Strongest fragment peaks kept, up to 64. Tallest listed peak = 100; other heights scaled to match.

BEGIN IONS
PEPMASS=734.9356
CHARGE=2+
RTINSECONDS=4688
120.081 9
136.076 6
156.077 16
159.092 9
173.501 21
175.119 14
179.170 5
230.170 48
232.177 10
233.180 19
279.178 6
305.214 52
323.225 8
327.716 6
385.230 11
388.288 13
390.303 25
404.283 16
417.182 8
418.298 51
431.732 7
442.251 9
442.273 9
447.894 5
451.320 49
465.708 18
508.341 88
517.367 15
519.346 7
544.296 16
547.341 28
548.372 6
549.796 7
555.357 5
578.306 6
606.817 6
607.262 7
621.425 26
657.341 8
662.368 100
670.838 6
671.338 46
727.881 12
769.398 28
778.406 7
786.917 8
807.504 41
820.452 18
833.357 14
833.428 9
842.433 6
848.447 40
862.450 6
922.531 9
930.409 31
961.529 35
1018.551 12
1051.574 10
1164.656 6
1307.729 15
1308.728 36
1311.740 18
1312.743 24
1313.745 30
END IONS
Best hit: [TMTpro]-LEDWLGK[TMTpro]
Match confidence: very high
Error: -1.1 ppm
Bond coverage: 6 of 6
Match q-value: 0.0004
Protein: Methionine--tRNA ligase, cytoplasmic (Mars1, D3Z941)
Residues: 463-469
Species: Rattus norvegicus
Observed mass: 1467.857 Da
Residues the ladder does not order: none
Fragment assignments:
662.37 b3
508.34 y2
305.21 whole tag
418.30 b1
451.32 y1
807.50 y4
848.45 b4
961.53 b5
547.34 b2
621.43 y3
390.30 a1
820.45 a4
1018.55 b6
1051.57 y6
922.53 y5
159.09 W immonium
519.35 a2

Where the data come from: Sample origin: Rattus norvegicus. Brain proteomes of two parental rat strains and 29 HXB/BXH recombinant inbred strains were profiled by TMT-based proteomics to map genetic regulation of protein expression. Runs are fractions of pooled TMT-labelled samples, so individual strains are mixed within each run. Recorded for this sample: material: whole brain. The sample was digested using trypsin. For these measurements the instrument was Orbitrap Fusion and fragmentation was done by HCD.